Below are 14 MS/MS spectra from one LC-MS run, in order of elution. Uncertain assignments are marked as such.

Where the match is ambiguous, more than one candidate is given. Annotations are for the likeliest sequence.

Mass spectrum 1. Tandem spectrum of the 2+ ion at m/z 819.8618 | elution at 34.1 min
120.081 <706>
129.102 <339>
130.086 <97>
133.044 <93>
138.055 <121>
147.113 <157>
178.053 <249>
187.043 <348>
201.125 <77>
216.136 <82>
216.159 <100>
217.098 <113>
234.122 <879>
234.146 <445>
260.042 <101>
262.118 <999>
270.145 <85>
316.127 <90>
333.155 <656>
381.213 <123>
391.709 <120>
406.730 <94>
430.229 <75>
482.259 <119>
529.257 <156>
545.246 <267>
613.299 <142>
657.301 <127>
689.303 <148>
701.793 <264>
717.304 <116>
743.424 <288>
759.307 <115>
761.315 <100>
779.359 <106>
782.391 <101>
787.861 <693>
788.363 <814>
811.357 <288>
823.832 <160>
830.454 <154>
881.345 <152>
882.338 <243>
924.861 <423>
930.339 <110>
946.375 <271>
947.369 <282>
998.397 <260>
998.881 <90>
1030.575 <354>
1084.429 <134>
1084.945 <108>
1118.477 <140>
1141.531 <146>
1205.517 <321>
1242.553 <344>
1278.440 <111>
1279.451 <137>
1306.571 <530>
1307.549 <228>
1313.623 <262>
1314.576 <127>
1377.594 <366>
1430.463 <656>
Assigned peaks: {"y1 +K": 147.113, "y2 +S": 234.146, "y3 +F": 381.213, "y4 +T": 482.259, "y5 +M": 613.299, "y9": 1118.477, "y10 +S": 1205.517, "y11 +T": 1306.571, "y12 +A": 1377.594, "y12++": 689.303, "b2 +NF": 262.118, "b3 +A": 333.155, "y1-H2O": 129.102, "y1-NH3": 130.086, "y2-H2O": 216.136, "y12-CH4SO++": 657.301, "b3-NH3": 316.127, "a2": 234.122, "prec-CH4SO++": 787.861, "immonium F": 120.081, "prec-CH4SO++ isotope": 788.363}
Peptide candidates: {"NFATSN(deam)KM(ox)DMTFSK": "95%"}
Theoretical neutral mass: 1637.7065 Da
Error: +1.5 ppm
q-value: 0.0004
Species: Homo sapiens
Neutral mass: 1637.709 Da

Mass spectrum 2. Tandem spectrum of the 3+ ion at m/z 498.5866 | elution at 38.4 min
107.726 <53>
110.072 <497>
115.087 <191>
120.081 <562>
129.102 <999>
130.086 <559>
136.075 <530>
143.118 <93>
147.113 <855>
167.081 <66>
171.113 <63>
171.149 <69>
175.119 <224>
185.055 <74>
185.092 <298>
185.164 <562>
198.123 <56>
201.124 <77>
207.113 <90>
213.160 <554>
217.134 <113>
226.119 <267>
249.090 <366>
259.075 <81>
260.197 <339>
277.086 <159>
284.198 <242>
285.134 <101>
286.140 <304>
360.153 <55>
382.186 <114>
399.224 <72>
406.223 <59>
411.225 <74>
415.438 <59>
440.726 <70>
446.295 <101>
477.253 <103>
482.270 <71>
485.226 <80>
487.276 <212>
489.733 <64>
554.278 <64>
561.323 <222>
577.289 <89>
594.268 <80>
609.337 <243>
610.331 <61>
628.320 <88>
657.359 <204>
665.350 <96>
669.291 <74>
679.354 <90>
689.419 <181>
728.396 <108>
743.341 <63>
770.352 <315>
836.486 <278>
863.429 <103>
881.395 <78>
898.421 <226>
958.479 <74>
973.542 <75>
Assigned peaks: {"y1 +K": 147.113, "y2 +I": 260.197, "y4 +SV": 446.295, "y5 +N(deam)": 561.323, "y6 +K": 689.419, "y7 +F": 836.486, "y8 +H": 973.542, "y8++": 487.276, "y10++ +PF": 609.337, "b2 +M(ox)E": 277.086, "y1-H2O": 129.102, "y1-NH3": 130.086, "y11-NH3++": 665.350, "b2-H2O": 259.075, "b5-CH4SO": 594.268, "a2": 249.090, "prec-CH4SO+++": 477.253, "internal PFH": 382.186, "immonium H": 110.072, "immonium F": 120.081}
Peptide candidates: {"M(ox)EPFHFKN(deam)SVIK": "99%"}
Theoretical neutral mass: 1492.7384 Da
Error: -0.3 ppm
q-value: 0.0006
Species: Homo sapiens
Neutral mass: 1492.738 Da

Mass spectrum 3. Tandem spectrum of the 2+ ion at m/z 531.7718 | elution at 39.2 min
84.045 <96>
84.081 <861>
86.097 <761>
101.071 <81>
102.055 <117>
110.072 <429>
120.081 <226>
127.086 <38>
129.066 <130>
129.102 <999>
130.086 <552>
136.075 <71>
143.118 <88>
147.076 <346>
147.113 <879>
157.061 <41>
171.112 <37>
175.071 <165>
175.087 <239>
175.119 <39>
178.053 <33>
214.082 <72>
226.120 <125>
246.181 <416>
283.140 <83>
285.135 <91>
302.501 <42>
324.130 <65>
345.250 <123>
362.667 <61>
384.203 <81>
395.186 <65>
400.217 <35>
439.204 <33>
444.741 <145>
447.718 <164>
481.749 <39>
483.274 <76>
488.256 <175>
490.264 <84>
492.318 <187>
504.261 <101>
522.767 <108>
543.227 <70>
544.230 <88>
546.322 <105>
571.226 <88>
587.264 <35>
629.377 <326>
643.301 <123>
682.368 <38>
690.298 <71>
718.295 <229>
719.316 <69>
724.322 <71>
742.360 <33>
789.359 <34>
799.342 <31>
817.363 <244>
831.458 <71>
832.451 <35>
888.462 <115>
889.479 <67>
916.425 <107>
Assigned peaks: {"y1 +K": 147.113, "y2 +V": 246.181, "y3 +V": 345.250, "y4 +F": 492.318, "y5 +H": 629.377, "y6 +W(ox)": 831.458, "y7++ +G": 444.741, "y8++ +S": 488.256, "b2 +SS": 175.071, "b5 +GW(ox)H": 571.226, "b6 +F": 718.295, "b7 +V": 817.363, "b8 +V": 916.425, "y1-H2O": 129.102, "y1-NH3": 130.086, "b2-H2O": 157.061, "b3-H2O": 214.082, "a2": 147.076, "a5": 543.227, "a6": 690.298, "prec-H2O++": 522.767, "internal HF": 285.135, "internal HFV": 384.203, "internal HFVV": 483.274, "internal GW(ox)HF": 544.230, "immonium K-NH3": 84.081, "immonium H": 110.072, "immonium F": 120.081}
Peptide candidates: {"SSGW(ox)HFVVK": "75%"}
Neutral mass: 1061.529 Da

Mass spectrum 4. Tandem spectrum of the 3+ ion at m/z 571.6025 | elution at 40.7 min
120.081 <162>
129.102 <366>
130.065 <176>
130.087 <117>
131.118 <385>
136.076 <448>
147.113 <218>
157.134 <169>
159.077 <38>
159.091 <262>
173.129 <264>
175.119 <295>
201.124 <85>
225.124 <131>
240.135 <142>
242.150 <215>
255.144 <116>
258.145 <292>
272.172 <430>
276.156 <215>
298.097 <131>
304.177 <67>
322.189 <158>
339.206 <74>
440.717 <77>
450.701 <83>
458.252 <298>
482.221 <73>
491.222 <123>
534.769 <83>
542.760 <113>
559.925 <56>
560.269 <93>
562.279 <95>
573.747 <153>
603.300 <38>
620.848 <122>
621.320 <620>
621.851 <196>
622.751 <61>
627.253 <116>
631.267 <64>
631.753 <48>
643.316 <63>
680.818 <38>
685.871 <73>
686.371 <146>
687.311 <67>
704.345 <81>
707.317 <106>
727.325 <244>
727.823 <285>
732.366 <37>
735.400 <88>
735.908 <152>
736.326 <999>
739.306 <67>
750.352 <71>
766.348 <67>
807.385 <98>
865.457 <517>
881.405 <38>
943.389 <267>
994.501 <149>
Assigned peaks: {"y1 +R": 175.119, "y6": 704.345, "y9++ +FKE(ca)": 573.747, "y10++ +D": 631.267, "y12++ +PL": 736.326, "y12+++": 491.222, "b2 +LQ": 242.150, "b3 +P": 339.206, "y6-NH3": 687.311, "y10-NH3++": 622.751, "y12-H2O++": 727.325, "y12-NH3++": 727.823, "b2-NH3": 225.124, "immonium F": 120.081}
Peptide candidates: {"LQPLDFKENAEQSR plus a calcium ion in place of two protons (+37.947 Da), site not determined": "40%"}
Neutral mass: 1711.786 Da

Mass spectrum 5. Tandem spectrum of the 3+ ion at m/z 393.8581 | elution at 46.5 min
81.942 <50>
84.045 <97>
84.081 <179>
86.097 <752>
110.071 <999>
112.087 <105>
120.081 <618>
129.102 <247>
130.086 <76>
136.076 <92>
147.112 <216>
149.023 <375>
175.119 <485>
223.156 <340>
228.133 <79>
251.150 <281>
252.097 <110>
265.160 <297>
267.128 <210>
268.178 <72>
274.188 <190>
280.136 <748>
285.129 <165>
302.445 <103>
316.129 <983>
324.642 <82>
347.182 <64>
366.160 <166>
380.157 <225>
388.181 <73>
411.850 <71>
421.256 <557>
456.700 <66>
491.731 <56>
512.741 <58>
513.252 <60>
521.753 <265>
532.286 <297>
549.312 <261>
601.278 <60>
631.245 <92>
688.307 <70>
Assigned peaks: {"y1 +R": 175.119, "y2 +V": 274.188, "y3 +F": 421.256, "y4 +Q": 549.312, "y8++": 521.753, "b2 +HI": 251.150, "b5 +NID(ca)": 631.245, "b5++": 316.129, "b6++ +Q": 380.157, "y4-NH3": 532.286, "y7-NH3++": 456.700, "b3-H2O": 347.182, "a2": 223.156, "prec-NH3+++": 388.181, "internal IN": 228.133, "immonium Q-NH3": 84.045, "immonium L/I": 86.097, "immonium H": 110.071, "immonium R-NH3": 112.087, "immonium F": 120.081}
Peptide candidates: {"HINIDQFVR + a calcium ion in place of two protons (+37.947 Da) (site open)": "90%"}
Species: Homo sapiens
Neutral mass: 1178.552 Da

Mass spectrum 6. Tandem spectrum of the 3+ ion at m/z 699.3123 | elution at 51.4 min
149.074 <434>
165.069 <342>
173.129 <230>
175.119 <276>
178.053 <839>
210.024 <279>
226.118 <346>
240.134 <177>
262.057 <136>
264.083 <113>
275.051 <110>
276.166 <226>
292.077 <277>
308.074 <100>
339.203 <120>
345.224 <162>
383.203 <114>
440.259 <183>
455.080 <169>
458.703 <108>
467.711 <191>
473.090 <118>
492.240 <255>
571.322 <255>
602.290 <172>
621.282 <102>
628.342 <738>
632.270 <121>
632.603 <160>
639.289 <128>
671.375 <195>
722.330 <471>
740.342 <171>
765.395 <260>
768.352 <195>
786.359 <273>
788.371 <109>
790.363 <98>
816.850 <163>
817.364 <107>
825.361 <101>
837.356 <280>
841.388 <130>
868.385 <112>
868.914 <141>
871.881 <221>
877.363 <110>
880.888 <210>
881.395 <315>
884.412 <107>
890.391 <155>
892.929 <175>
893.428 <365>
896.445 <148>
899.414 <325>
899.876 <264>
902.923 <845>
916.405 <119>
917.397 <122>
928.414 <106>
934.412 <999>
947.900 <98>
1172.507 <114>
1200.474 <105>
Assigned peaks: {"y1 +R": 175.119, "y3 +GL": 345.224, "y5 +PE": 571.322, "y6 +G": 628.342, "y7 +H": 765.395, "y7++": 383.203, "y8 +M": 896.445, "y13++": 790.363, "y15++ +PQ": 902.923, "b2 +MC(cam)": 292.077, "b9": 1200.474, "b7-H2O": 868.385, "a2": 264.083, "internal PQL": 339.203}
Peptide candidates: {"MC(cam)PQLQQYEMHGPEGLR with a sodium ion in place of a proton (+21.982 Da) (unlocalised)": "90%"}
Species: Homo sapiens
Neutral mass: 2094.915 Da

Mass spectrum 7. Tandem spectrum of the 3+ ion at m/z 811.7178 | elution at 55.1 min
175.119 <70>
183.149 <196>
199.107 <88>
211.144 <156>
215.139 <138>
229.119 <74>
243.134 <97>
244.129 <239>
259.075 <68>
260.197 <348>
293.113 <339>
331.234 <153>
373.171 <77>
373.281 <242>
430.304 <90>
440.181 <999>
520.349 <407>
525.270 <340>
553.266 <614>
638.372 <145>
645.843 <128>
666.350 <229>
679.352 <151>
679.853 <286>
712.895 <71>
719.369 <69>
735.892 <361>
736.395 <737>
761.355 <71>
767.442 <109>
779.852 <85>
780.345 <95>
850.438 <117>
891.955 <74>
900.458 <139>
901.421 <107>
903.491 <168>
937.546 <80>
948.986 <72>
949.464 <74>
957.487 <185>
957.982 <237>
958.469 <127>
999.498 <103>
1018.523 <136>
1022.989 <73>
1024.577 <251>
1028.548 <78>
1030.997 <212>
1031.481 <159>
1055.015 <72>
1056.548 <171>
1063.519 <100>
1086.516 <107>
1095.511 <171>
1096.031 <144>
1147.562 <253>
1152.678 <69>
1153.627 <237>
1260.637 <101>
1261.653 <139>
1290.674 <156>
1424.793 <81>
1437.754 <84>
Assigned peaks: {"y2 +LK": 260.197, "y3 +A": 331.234, "y4 +V": 430.304, "y7 +EAH": 767.442, "y9 +GL": 937.546, "y10 +S": 1024.577, "y11 +E": 1153.627, "y12 +H": 1290.674, "y12++": 645.843, "y13 +F": 1437.754, "y13++": 719.369, "y16++ +TNF": 900.458, "y17++ +N": 957.487, "y18++ +M(ox)": 1030.997, "y19++ +Q(deam)": 1095.511, "b3 +SGV": 244.129, "b4 +Q(deam)": 373.171, "y19-CH4SO++": 1063.519, "y19-H2O++": 1086.516, "y17++ isotope": 957.982}
Peptide candidates: {"SGVQ(deam)M(ox)NTNFFHESGLEAHVALK": "95%"}
Theoretical neutral mass: 2432.1431 Da
Error: -4.7 ppm
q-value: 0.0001
Species: Homo sapiens
Neutral mass: 2432.132 Da

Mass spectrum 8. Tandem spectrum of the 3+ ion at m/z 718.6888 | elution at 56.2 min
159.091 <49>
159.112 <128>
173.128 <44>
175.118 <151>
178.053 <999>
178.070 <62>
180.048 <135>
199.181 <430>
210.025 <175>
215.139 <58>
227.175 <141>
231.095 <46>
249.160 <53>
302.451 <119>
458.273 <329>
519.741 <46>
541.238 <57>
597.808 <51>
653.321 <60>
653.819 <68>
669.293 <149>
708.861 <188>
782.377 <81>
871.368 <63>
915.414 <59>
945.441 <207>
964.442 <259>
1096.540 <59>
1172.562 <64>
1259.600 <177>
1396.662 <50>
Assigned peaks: {"y1 +R": 175.118, "y5": 541.238, "y6 +Q": 669.293, "y7 +L": 782.377, "y8 +Y": 945.441, "y10 +NI": 1172.562, "y11 +S": 1259.600, "y12 +H": 1396.662, "y17++": 964.442, "b2 +LI": 227.175, "a2": 199.181, "internal TE": 231.095}
Peptide candidates: {"LISVDTEHSNIYLQN(-nh3)GPDR": "65%", "LISVDTEHSNIYLQ(-nh3)NGPDR": "5%"}
The doubt is over which residue is modified.
Neutral mass: 2153.045 Da

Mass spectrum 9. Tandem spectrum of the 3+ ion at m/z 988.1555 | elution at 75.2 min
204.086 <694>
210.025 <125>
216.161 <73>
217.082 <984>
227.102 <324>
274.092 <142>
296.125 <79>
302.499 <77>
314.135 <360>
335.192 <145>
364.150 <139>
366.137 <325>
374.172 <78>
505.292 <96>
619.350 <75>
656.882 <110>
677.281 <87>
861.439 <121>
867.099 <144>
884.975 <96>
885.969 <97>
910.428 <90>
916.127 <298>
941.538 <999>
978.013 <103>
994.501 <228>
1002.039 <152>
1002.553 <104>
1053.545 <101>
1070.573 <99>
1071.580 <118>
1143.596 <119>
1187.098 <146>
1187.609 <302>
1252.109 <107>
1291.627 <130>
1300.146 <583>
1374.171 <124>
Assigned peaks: {"y3 +STK": 335.192, "y5 +GI": 505.292, "y6 +N": 619.350, "y9 +PPK": 941.538, "y10 +E": 1070.573, "y16++": 884.975, "y17++ +W": 978.013, "y19++ +W(diox)L": 1143.596, "y20++ +S": 1187.098, "y22++ +PE": 1300.146, "y22+++": 867.099, "y23+++ +F": 916.127, "b2 +SE": 217.082, "b3 +F": 364.150, "b6 +PES": 677.281, "y10-NH3": 1053.545, "y22-NH3++": 1291.627, "internal PE": 227.102, "internal PES-H2O": 296.125, "internal PES": 314.135, "internal EFP": 374.172, "y10 isotope": 1071.580, "y20++ isotope": 1187.609}
Peptide candidates: {"SEFPESW(diox)LWNVEDLKEPPKNGISTK": "35%"}
Neutral mass: 2961.445 Da

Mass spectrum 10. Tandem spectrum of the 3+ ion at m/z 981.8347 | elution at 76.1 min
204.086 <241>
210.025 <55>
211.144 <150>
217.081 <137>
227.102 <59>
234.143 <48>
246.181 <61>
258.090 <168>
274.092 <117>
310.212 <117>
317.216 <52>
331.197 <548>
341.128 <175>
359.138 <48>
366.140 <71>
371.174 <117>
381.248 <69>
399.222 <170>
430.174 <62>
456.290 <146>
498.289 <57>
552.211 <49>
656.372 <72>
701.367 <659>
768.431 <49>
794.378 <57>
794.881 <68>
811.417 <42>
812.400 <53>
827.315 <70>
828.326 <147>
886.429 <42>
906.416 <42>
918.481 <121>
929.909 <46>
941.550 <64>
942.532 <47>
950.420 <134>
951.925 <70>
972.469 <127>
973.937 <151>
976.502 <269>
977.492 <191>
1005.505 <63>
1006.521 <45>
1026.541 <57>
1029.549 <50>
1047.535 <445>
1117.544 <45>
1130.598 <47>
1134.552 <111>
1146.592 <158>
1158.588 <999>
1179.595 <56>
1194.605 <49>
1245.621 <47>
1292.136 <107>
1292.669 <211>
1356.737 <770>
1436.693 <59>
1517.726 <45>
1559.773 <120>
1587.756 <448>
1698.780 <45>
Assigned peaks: {"y2 +SK": 234.143, "y3 +P": 331.197, "y6 +PC(cam)I": 701.367, "y8 +FQ": 976.502, "y9 +A": 1047.535, "y10 +V": 1146.592, "y12 +PL": 1356.737, "b4": 456.290, "b7 +PSQ": 768.431, "b10 +FGG": 1029.549, "b11 +Q(deam)": 1158.588, "b15": 1587.756, "b15++": 794.378, "y7-H2O": 811.417, "y7-NH3": 812.400, "y18-H2O++": 977.492, "a11": 1130.598, "internal PL": 211.144, "internal Q(deam)P": 227.102, "internal PC(cam)": 258.090, "internal PLV": 310.212, "internal PC(cam)T-H2O": 341.128, "internal PC(cam)T": 359.138, "internal PC(cam)I": 371.174, "internal APLV": 381.248, "internal PC(cam)TA": 430.174, "internal PLVAFQ": 656.372, "b15++ isotope": 794.881}
Peptide candidates: {"SVLRPSQFGGQ(deam)PC(cam)TAPLVAFQPC(cam)IPSK": "40%"}
Neutral mass: 2942.482 Da

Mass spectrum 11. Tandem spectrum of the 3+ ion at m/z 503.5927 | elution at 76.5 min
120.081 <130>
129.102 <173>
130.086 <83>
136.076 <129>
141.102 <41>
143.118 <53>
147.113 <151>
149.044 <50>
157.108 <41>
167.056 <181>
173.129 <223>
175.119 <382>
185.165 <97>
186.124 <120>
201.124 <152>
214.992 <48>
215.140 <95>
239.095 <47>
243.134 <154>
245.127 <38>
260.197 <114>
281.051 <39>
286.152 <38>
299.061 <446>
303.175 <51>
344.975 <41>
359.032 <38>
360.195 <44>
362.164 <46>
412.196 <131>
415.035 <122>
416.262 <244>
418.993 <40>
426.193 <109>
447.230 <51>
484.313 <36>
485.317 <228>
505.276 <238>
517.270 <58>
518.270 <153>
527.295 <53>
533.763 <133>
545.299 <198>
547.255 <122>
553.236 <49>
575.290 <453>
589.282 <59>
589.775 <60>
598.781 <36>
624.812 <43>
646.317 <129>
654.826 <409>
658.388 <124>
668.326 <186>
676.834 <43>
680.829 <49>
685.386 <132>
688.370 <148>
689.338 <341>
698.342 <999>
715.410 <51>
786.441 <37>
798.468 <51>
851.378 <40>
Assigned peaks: {"y1 +R": 175.119, "y2 +Q": 303.175, "y3 +L": 416.262, "y4 +E": 545.299, "y5 +L": 658.388, "y6 +Q": 786.441, "y8++ +IE(ca)": 533.763, "y10++ +LE": 654.826, "y11++ +S": 698.342, "b2 +LS": 201.124, "b7": 851.378, "y1-H2O": 157.108, "y2-NH3": 286.152, "y4-H2O": 527.295, "y9-H2O++": 589.282, "y9-NH3++": 589.775, "y10-NH3++": 646.317, "y11-H2O++": 689.338, "a2": 173.129, "internal LE-CO": 215.140, "internal LE": 243.134}
Peptide candidates: {"LSLEIEQLELQR with a calcium ion in place of two protons (+37.947 Da) (unlocalised)": "90%"}
Species: Homo sapiens
Neutral mass: 1507.756 Da

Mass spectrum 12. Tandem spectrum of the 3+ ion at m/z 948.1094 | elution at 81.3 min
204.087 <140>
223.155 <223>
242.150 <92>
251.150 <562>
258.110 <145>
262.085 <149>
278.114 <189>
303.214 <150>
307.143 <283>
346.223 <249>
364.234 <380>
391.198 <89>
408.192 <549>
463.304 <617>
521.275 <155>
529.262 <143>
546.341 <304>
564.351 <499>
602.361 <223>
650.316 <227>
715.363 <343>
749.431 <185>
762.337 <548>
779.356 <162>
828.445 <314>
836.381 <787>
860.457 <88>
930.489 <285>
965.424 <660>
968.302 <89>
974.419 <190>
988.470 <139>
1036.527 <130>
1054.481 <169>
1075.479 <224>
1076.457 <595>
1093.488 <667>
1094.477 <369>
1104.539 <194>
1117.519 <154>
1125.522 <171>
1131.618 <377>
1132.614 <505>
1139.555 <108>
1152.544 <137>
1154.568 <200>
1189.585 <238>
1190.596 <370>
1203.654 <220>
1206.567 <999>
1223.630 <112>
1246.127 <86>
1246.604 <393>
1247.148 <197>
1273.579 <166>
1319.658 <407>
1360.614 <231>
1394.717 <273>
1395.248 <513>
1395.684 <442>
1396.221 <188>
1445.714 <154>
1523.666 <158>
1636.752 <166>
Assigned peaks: {"y2 +C(cam)K": 307.143, "y3 +T": 408.192, "y4 +I": 521.275, "y5 +E": 650.316, "y6 +E": 779.356, "y7 +G": 836.381, "y8 +E": 965.424, "y9 +Q": 1093.488, "y10 +I": 1206.567, "y11 +L": 1319.658, "b5": 529.262, "b7 +SV": 715.363, "b8 +L": 828.445, "b9 +C(cam)": 988.470, "b10 +Q(deam)": 1117.519, "b12 +EN": 1360.614, "b13 +Y": 1523.666, "b13++": 762.337, "b14 +L": 1636.752, "y9-H2O": 1075.479, "y9-NH3": 1076.457, "internal IQ": 242.150, "internal QE": 258.110, "internal TC(cam)": 262.085, "internal NY": 278.114, "internal NYL": 391.198}
Peptide candidates: {"DGEKVSVLC(cam)Q(deam)ENYLIQEGEEITC(cam)K": "95%"}
Theoretical neutral mass: 2841.3048 Da
Error: +0.5 ppm
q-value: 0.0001
Species: Homo sapiens
Neutral mass: 2841.306 Da

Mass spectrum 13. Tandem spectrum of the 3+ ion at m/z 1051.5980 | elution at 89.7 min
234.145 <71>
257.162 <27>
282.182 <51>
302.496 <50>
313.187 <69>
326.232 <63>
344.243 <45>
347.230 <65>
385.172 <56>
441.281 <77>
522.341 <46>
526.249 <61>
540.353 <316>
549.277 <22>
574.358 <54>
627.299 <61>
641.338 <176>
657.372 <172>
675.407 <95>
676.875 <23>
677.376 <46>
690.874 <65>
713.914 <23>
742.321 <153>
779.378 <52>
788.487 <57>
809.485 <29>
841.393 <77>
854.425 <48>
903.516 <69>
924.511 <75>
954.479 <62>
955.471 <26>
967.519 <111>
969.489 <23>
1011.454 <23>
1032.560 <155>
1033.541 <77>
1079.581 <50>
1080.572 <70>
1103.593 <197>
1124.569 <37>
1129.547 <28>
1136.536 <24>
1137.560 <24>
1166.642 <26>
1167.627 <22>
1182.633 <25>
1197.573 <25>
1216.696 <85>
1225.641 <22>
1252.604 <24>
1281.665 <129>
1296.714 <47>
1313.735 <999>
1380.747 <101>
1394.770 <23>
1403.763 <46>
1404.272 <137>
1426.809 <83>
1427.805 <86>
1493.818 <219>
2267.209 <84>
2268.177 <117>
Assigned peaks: no assignments
Peptide candidates: unassigned
Neutral mass: 3151.772 Da

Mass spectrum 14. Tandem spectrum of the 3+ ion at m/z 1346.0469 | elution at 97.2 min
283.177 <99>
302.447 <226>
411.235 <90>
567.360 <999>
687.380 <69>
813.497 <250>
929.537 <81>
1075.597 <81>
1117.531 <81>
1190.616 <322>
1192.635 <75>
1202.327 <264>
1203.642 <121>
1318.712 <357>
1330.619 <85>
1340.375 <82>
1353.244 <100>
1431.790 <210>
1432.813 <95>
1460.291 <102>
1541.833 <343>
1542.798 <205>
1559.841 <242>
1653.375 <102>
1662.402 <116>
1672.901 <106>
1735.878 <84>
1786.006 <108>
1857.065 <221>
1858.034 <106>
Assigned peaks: {"y5": 567.360, "y7 +FV": 813.497, "y9 +FD": 1075.597, "y10 +D": 1190.616, "y11 +K": 1318.712, "y12 +L": 1431.790, "y13 +Q": 1559.841, "y15 +LL": 1786.006, "y16 +A": 1857.065, "y24++": 1353.244, "y26++ +N(deam)V": 1460.291, "y27++ +Y": 1541.833, "y29++ +QL": 1662.402, "b9": 1117.531, "y29-H2O++": 1653.375, "prec-NH3+++": 1340.375, "internal PGK": 283.177, "internal PGKQ": 411.235, "internal PGKQLY": 687.380}
Peptide candidates: {"WEDPGKQLYN(deam)VEATSYALLALLQLKDFDFVPPVVR": "50%", "WEDPGKQLYNVEATSYALLALLQLKDFDFVPPVVR via the M+1 peak": "25%"}
Deamidation and a 13C precursor both add about 1 Da.
Neutral mass: 4035.119 Da

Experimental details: Origin (species): Homo sapiens. Plasma depleted of six abundant proteins (Hu6 affinity cartridge), short SDS-PAGE migration, single band excised, trypsin digestion, label-free LC-MS/MS on Q Exactive HF. The sample: material: depleted plasma; treatment: adalimumab; clinical group: axial spondyloarthritis, non-responder. Digestion protease: trypsin. Instrument = Q Exactive HF.